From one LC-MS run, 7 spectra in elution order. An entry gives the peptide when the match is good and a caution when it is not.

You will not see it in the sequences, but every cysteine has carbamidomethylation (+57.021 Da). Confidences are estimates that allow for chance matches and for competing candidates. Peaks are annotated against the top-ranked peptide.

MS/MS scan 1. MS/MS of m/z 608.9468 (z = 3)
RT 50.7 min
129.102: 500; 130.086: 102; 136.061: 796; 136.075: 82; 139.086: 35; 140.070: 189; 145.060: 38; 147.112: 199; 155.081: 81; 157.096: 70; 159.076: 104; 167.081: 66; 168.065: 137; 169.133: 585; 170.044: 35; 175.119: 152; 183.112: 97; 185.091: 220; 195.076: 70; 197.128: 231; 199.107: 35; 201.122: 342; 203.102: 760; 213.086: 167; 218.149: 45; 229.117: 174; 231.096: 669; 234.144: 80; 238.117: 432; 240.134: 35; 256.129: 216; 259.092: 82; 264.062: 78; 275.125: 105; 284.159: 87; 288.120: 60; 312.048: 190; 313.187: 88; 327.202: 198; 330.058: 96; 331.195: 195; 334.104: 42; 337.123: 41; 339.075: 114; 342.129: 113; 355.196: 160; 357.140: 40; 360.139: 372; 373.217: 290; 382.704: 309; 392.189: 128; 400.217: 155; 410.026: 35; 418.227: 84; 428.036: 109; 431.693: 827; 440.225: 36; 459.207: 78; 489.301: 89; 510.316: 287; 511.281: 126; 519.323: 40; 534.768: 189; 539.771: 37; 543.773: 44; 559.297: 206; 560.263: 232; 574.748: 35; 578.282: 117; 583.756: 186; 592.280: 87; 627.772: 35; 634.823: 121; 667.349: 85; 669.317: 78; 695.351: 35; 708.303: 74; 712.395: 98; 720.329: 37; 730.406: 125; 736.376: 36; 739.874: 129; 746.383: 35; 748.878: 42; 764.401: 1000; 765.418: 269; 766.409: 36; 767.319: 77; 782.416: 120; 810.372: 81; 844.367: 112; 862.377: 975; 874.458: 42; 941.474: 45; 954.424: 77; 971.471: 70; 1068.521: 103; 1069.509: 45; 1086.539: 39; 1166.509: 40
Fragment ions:
* 203.102 = a2
* 231.096 = b2
* 129.102 = y1-18
* 360.139 = b3
* 147.112 = y1
* 331.195 = y3
* 534.768 = y11-98^2
* 583.756 = y11^2
* 213.086 = b2-18
* 400.217 = y4-18
* 730.406 = y7
* 634.823 = y13-98^2
* 578.282 = y12-98^2
* 342.129 = b3-18
* 1068.521 = y11-98
* 130.086 = y1-17
* 712.395 = y7-18
* 313.187 = y3-18
* 418.227 = y4
* 234.144 = y2
* 459.207 = b4
* 954.424 = y9
* 157.096 = y3-18^2
* 971.471 = y10-98
* 748.878 = y15-98^2
* 1166.509 = y11
* 357.140 = int(SPDG)
* 574.748 = y11-18^2
Potential peptides:
#1 TEEVLSPDGS[Phospho]PSKSPSK [medium, 75%]
#2 TEEVLS[Phospho]PDGSPSKSPSK [very low, 10%]
#3 TEEVLSPDGSPS[Phospho]KSPSK [very low, 10%]
#4 TEEVLSPDGSPSKS[Phospho]PSK [very low, 5%]
Localization is not certain.

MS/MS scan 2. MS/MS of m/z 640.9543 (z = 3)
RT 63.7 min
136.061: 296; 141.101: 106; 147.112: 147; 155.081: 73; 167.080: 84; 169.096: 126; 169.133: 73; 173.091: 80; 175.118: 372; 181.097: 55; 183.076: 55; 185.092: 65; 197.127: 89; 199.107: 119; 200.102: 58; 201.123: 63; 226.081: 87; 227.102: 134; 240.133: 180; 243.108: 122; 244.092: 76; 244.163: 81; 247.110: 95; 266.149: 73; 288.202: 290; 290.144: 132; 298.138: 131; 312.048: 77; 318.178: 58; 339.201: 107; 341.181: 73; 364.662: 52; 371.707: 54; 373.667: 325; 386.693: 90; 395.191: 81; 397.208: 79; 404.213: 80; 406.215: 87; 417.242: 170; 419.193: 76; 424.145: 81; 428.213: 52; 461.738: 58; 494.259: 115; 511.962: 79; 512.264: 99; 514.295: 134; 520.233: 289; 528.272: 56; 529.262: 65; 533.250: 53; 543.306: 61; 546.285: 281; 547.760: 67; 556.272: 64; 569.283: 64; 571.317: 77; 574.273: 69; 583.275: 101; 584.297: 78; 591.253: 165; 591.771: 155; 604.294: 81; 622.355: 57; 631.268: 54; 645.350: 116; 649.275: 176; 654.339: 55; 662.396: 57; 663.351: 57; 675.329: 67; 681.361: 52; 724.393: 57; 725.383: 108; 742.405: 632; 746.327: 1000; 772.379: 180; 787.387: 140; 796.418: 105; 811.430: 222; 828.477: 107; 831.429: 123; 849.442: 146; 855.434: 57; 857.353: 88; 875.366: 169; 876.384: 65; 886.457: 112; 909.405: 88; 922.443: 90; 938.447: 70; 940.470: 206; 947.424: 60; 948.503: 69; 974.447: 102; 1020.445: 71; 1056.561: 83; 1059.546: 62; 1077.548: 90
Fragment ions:
* 746.327 = y6
* 175.118 = y1
* 373.667 = y6^2
* 520.233 = y4
* 240.133 = b2-18
* 649.275 = y5
* 875.366 = y7
* 849.442 = b9-98
* 290.144 = y2
* 298.138 = b3-17
* 494.259 = int(PPAVE)
* 1077.548 = b11-98
* 857.353 = y7-18
* 397.208 = int(PAVE)
* 584.297 = b6-98
* 341.181 = b7-98^2
* 266.149 = int(PPA)
* 948.503 = b10-98
* 876.384 = b8
* 947.424 = b9
* 631.268 = y5-18
* 364.662 = y6-18^2
Potential peptides:
#1 EKGTVS[Phospho]PPAVEPETEDR [fairly high, 85%]
#2 EKGT[Phospho]VSPPAVEPETEDR [very low, 5%]
Localization is not certain.
Theoretical neutral mass: 1919.8514 Da
Order not shown by the fragments: E1-P8, T14-E15

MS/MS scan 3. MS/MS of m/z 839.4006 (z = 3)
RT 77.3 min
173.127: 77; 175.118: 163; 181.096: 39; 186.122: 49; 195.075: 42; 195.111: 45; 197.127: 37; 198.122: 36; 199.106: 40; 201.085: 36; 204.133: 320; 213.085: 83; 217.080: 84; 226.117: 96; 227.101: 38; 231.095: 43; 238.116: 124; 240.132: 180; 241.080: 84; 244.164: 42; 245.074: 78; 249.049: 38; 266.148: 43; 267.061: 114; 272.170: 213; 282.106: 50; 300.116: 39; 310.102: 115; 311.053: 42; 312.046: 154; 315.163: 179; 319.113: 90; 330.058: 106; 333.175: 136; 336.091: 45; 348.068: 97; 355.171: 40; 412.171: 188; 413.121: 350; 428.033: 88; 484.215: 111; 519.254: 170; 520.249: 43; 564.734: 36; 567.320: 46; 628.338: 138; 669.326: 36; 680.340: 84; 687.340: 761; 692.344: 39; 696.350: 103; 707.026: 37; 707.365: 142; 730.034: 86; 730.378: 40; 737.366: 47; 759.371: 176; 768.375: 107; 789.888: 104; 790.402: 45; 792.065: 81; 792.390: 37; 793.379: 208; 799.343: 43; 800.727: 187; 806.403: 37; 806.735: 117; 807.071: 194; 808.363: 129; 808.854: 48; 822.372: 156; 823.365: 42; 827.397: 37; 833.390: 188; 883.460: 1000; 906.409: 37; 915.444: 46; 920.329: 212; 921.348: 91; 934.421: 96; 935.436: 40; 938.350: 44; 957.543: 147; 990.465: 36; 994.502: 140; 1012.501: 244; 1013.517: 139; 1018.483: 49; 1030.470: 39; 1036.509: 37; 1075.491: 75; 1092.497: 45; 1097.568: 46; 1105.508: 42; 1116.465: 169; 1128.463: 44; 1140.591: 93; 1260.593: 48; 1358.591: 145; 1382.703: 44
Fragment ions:
* 883.460 = y8
* 687.340 = y6
* 204.133 = y2
* 1012.501 = y9
* 807.071 = parent-98^3 isotope
* 833.390 = parent-18^3
* 315.163 = y3-18
* 519.254 = y4
* 1116.465 = b10-18
* 994.502 = y9-18
* 333.175 = y3
* 808.363 = b15-18^2
* 806.735 = parent-98^3
* 484.215 = int(PAWE)
* 768.375 = b15-98^2
* 1140.591 = y10
* 213.085 = b2-18
* 186.122 = y2-18
* 808.854 = b15-17^2
* 567.320 = int(PVGGQK)
* 1092.497 = b20^2
* 1382.703 = y13
* 938.350 = b8
* 231.095 = b2
* 199.106 = int(PT)
* 355.171 = int(PAW)
* 300.116 = b3-98
* 181.096 = int(PT-18)
* 227.101 = int(EP)
* 1036.509 = b10-98
* 197.127 = int(PV)
* 707.026 = y20^3
* 906.409 = b17-18^2
* 669.326 = y6-18
* 990.465 = b19-18^2
Potential peptides:
#1 ETS[Phospho]PTRGEPVGGQKEPVPAWEGK [fairly high, 90%]
#2 ETSPT[Phospho]RGEPVGGQKEPVPAWEGK [very low, 10%]
Localization is not certain.
Theoretical neutral mass: 2515.1744 Da
Order not shown by the fragments: E1-T2, P4-E8, P9-V10, G11-Q13, P16-V17, P18-A19, G22-K23

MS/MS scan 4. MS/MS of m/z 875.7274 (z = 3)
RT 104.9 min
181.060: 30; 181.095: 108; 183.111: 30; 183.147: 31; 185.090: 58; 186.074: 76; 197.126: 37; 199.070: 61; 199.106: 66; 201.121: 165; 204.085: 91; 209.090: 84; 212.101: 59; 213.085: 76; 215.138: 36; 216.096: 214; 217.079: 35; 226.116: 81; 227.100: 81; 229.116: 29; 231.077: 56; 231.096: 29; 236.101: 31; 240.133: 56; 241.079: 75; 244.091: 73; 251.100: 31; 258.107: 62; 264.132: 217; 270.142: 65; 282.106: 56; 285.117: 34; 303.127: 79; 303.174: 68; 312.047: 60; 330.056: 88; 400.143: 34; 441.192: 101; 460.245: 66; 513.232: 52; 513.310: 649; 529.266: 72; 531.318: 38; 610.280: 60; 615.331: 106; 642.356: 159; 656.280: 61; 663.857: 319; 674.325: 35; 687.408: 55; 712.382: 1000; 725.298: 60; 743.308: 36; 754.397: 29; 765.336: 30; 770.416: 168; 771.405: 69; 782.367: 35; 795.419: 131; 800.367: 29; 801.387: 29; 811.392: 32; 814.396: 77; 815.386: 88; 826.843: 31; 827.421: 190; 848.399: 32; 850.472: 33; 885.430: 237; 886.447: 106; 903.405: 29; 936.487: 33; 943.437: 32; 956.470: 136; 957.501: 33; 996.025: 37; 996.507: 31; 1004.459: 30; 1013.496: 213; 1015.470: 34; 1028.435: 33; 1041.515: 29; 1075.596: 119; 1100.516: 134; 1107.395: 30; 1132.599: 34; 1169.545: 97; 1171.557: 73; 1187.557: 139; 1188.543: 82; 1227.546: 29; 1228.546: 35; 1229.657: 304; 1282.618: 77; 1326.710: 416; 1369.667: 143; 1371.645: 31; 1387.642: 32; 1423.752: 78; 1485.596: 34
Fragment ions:
* 513.310 = y4
* 885.430 = y7
* 216.096 = b2
* 1013.496 = y9
* 770.416 = y6
* 642.356 = y5
* 1369.667 = y13-98
* 1187.557 = y11
* 956.470 = y8
* 1100.516 = y10
* 441.192 = int(PDLD)
* 1169.545 = y11-18
* 303.127 = b3
* 1282.618 = y12-18
* 244.091 = int(GAD)
* 303.174 = y2
* 199.070 = b2-17
* 656.280 = int(PDLDSQ)
* 610.280 = b6-18
* 725.298 = b7-18
* 743.308 = b7
* 1228.546 = b12-98 isotope
* 285.117 = b3-18
* 1227.546 = b12-98
Potential peptides:
#1 TNSPDLDSQSLS[Phospho]LSSGADQEPLQR [low, 50%]
#2 TNSPDLDSQS[Phospho]LSLSSGADQEPLQR [very low, 20%]
#3 TNSPDLDS[Phospho]QSLSLSSGADQEPLQR [very low, 15%]
#4 TNSPDLDSQSLSLS[Phospho]SGADQEPLQR [very low, 15%]
Localization is not certain.

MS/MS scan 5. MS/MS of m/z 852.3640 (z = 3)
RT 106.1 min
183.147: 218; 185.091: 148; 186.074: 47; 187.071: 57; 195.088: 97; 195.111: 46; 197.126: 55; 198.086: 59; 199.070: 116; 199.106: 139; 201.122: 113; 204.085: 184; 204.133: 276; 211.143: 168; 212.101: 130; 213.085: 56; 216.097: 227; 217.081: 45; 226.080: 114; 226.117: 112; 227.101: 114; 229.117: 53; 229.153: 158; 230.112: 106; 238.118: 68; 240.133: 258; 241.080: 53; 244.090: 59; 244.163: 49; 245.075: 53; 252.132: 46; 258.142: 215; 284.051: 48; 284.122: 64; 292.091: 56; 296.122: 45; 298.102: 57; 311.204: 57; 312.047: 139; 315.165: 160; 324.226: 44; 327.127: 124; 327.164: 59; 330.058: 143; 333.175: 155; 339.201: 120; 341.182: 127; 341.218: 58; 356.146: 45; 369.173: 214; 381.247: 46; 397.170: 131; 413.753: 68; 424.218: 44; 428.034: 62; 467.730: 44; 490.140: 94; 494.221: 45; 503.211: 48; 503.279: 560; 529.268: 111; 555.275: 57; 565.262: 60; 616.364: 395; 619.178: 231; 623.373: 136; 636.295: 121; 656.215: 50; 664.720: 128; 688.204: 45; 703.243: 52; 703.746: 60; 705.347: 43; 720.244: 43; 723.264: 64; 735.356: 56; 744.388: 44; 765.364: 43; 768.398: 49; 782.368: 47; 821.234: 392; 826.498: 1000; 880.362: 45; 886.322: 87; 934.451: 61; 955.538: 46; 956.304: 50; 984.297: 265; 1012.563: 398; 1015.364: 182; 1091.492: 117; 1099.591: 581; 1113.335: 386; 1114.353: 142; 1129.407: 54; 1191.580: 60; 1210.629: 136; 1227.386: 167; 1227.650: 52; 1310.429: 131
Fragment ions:
* 826.498 = y8
* 1099.591 = y11
* 503.279 = y5
* 1012.563 = y10
* 616.364 = y6
* 821.234 = b8
* 1113.335 = b10
* 204.133 = y2
* 984.297 = b9
* 619.178 = b6
* 216.097 = int(NT)
* 183.147 = int(PL-28)
* 1015.364 = b10-98
* 211.143 = int(PL)
* 1227.386 = b11
* 315.165 = y3-18
* 333.175 = y3
* 199.106 = int(EP-28)
* 623.373 = int(PLLGLE)
* 1210.629 = y12-17
* 1310.429 = b12-18
* 212.101 = int(TQ-18)
* 664.720 = b12^2
* 199.070 = int(ES-18)
* 226.080 = int(EN-18)
* 227.101 = int(EP)
* 230.112 = int(TQ)
* 195.088 = b2
* 490.140 = b5
* 886.322 = b9-98
* 413.753 = y8^2
* 284.122 = int(GEP)
* 723.264 = b8-98
* 198.086 = int(NT-18)
* 244.090 = int(EN)
* 187.071 = int(GE)
* 1129.407 = b11-98
* 1227.650 = y12
* 656.215 = b12-17^2
* 956.304 = a9
* 955.538 = y9
* 381.247 = int(PLLG)
* 217.081 = int(ES)
* 688.204 = b7-18
* 324.226 = int(PLL)
* 720.244 = b13-17^2
Potential peptides:
#1 HGS[Phospho]GAESDYENTQSGEPLLGLEGK [fairly high, 90%]
Theoretical neutral mass: 2554.0861 Da
Order not shown by the fragments: H1-G2, S3-A5, S7-D8, P17-L18, G20-L21, G23-K24

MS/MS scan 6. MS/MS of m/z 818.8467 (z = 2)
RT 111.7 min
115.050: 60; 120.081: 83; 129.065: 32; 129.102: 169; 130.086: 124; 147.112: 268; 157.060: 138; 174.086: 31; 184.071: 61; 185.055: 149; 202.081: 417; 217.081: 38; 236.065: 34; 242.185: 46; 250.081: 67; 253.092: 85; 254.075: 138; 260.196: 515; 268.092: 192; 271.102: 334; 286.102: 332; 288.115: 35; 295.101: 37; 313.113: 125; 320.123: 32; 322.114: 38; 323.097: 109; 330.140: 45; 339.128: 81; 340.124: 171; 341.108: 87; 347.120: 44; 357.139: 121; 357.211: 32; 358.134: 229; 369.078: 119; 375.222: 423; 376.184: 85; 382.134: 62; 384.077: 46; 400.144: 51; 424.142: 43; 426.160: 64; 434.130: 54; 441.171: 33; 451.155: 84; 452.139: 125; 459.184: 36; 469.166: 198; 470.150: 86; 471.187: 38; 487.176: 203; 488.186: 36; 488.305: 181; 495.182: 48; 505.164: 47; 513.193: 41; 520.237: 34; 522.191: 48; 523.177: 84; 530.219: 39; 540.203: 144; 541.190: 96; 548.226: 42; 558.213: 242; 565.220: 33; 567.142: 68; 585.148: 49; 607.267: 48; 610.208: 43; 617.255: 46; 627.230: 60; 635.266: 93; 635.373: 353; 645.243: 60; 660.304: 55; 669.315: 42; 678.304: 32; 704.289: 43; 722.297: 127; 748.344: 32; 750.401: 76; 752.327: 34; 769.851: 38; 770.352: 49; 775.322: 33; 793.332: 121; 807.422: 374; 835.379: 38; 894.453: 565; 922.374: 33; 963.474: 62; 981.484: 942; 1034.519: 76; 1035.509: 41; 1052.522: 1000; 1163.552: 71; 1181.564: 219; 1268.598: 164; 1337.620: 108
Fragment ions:
* 1052.522 = y10
* 981.484 = y9
* 894.453 = y8
* 260.196 = y2
* 375.222 = y3
* 202.081 = b2
* 807.422 = y7
* 635.373 = y5
* 271.102 = b3-98
* 147.112 = y1
* 558.213 = b6-98
* 358.134 = b4-98
* 1181.564 = y11
* 487.176 = b5-98
* 488.305 = y4
* 129.102 = y1-18
* 1268.598 = y12
* 185.055 = b2-17
* 130.086 = y1-17
* 369.078 = b3
* 1337.620 = y13-98
* 376.184 = int(DFL)
* 120.081 = imm. F
* 1034.519 = y10-18
* 750.401 = y6
* 1163.552 = y11-18
* 567.142 = b5-18
* 963.474 = y9-18
* 184.071 = b2-18
* 645.243 = b7-98
* 585.148 = b5
* 770.352 = parent-98^2 isotope
* 242.185 = y2-18
* 384.077 = int(S[Phospho]SE)
* 347.120 = int(SSGD)
* 669.315 = y13-98^2
* 217.081 = int(SE)
* 769.851 = parent-98^2
* 288.115 = int(SEA)
* 775.322 = y14^2
* 320.123 = int(GDF)
* 357.211 = y3-18
* 174.086 = a2
Potential peptides:
#1 SNS[Phospho]SEASSGDFLDLK [fairly high, 90%]
Theoretical neutral mass: 1635.6665 Da
Order not shown by the fragments: none

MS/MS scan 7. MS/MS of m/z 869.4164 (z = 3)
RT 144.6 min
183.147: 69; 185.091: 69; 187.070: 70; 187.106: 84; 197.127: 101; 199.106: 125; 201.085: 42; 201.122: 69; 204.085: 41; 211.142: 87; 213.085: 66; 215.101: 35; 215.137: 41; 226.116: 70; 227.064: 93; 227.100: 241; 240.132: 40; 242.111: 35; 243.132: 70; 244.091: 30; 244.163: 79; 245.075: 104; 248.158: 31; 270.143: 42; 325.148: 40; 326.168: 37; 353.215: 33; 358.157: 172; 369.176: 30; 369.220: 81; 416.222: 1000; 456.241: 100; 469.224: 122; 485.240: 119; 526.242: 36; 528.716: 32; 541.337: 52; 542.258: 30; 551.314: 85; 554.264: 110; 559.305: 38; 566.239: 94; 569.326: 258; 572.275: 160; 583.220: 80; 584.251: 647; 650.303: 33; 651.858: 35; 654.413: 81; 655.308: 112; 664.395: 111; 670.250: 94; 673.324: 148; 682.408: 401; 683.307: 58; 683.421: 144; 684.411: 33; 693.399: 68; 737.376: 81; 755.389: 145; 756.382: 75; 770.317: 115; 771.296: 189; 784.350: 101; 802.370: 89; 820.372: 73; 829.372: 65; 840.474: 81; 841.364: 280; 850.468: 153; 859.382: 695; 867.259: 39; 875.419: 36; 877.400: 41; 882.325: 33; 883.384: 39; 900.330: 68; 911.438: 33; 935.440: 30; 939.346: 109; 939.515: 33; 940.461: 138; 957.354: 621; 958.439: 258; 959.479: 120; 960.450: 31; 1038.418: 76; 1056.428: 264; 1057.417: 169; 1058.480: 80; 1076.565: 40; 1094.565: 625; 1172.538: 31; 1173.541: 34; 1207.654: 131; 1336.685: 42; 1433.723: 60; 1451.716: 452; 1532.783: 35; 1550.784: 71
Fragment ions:
* 416.222 = y4
* 859.382 = y9-98
* 584.251 = int(PELED)
* 1094.565 = b11
* 957.354 = y9
* 1451.716 = b14
* 682.408 = b7
* 1056.428 = y10
* 569.326 = b6
* 227.100 = int(EP)
* 771.296 = y7
* 358.157 = int(LED)
* 572.275 = y6-98
* 850.468 = b9-18
* 673.324 = y7-98
* 1207.654 = b12
* 199.106 = int(EP-28)
* 469.224 = int(EPEL)
* 485.240 = y5-98
* 664.395 = b7-18
* 939.346 = y9-18
* 245.075 = int(ED)
* 197.127 = int(TL-18)
* 456.241 = b5
* 670.250 = y6
* 227.064 = int(ED-18)
* 802.370 = y8-98
* 211.142 = b2
* 551.314 = b6-18
* 187.106 = int(DV-28)
* 654.413 = a7
* 583.220 = y5
* 1038.418 = y10-18
* 1550.784 = b15
* 187.070 = int(GE)
* 243.132 = int(EL)
* 185.091 = int(PS)
* 183.147 = a2
* 900.330 = y8
* 1336.685 = b13
* 215.137 = int(TL)
* 242.111 = int(PSG)
* 1532.783 = b15-18
* 215.101 = int(DV)
* 1173.541 = y12-98 isotope
* 882.325 = y8-18
* 528.716 = y10^2
* 1172.538 = y12-98
Potential peptides:
#1 LPSGTLIGEPELEDVVGETSS[Phospho]PGSR [high, 98%]
Theoretical neutral mass: 2605.2160 Da
Order not shown by the fragments: L1-P2, S3-T5, G8-E11, P22-R25

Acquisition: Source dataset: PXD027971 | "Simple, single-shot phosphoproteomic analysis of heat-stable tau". Species in the dataset: Macaca mulatta and Rattus norvegicus. Proteolytic enzyme: trypsin. The experiment used Q Exactive as its mass spectrometer.